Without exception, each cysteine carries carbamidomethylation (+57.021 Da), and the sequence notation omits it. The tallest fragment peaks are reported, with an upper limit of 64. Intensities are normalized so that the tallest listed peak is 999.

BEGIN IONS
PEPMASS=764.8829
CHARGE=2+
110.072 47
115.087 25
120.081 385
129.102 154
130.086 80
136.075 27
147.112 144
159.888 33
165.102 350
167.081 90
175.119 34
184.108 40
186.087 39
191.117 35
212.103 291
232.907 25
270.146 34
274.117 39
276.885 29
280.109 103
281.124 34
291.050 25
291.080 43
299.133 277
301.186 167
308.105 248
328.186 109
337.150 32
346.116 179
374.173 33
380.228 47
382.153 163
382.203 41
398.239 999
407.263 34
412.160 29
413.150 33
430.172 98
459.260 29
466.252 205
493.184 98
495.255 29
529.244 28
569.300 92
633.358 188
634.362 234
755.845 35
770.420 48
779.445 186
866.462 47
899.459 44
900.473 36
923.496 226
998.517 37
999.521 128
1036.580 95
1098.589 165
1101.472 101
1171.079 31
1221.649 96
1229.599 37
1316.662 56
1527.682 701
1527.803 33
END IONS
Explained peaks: 147.112: y1 +K, 301.186: y3 +PG, 398.239: y4 +P, 569.300: y6 +GN, 779.445: y8 +PL, 866.462: y9 +S, 923.496: y10 +G, 1036.580: y11 +L, 1221.649: y13 +GQ, 308.105: b2 +FC, 493.184: b4 +GQ, 129.102: y1-H2O, 130.086: y1-NH3, 380.228: y4-H2O, 495.255: y5-NH3, 280.109: a2, 346.116: internal-CGQ, 120.081: immonium F
Top hit: FCGQLGSPLGNPPGK, probability 99%
Modified residues: only the fixed ones | Molecular formula: C67H105N19O20S | Cleavages seen: 9 of 14 | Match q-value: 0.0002 | Source protein: Complement C1r subcomponent (C1R, P00736) | Organism: Homo sapiens | Measured neutral mass: 1527.751 Da | Order not fixed by the main ion series: F1-C2, G3-Q4, P8-L9, G10-N11, P13-G14

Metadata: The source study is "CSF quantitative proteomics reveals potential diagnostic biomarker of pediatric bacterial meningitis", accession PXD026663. Material from Homo sapiens was analysed. Experimental condition: material: cerebrospinal fluid. Peptides were generated by digestion with trypsin. Analysis was carried out on Q Exactive. Multiply charged fragments may be listed at their singly charged m/z, since the data were charge-deconvoluted.